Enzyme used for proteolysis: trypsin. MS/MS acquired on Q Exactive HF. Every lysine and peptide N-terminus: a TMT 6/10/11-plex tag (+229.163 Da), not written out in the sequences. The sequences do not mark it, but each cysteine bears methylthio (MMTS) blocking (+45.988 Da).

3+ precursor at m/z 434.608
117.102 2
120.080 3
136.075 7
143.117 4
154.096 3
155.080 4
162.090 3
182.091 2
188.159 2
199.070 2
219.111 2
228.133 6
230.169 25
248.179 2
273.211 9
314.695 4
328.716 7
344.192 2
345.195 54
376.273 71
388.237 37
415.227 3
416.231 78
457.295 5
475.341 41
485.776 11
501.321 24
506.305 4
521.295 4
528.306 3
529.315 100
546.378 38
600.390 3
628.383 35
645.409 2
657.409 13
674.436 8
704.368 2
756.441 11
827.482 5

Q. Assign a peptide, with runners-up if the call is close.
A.
1. DAIVQAVK (confidence 99%)

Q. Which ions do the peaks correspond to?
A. 228.13: internal-VQ | 230.17: whole tag | 345.20: b1 | 376.27: y1 | 388.24: a2 | 416.23: b2 | 475.34: y2 | 501.32: a3 | 529.32: b3 | 546.38: y3 | 600.39: a4 | 628.38: b4 | 657.41: y4-17 | 674.44: y4 | 756.44: b5 | 827.48: b6

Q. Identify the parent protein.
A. Transketolase (Tkt, P40142, Mus musculus), residues 610 to 617; the same sequence is also encoded elsewhere (other genes: 1).

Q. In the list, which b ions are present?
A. b1, b2, b3, b4, b5 and b6.